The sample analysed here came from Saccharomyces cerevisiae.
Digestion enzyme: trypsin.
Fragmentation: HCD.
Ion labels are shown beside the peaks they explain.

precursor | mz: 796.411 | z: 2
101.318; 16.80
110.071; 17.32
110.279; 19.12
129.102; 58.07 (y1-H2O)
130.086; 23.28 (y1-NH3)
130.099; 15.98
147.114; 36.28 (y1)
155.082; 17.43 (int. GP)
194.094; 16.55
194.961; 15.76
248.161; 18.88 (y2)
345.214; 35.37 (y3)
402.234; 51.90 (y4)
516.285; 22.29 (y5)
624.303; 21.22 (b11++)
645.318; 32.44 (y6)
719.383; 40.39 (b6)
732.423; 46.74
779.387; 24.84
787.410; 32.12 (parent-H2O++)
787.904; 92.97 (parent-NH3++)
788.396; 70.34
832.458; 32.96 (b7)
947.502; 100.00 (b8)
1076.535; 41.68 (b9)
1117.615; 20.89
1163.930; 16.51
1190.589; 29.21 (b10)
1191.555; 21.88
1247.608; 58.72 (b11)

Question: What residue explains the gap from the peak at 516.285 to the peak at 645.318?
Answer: The peaks are 129.033 apart, matching glutamate (E) with residue mass 129.043.

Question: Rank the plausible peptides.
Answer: RTNSFILDENGPTK
ID confidence: high, 99%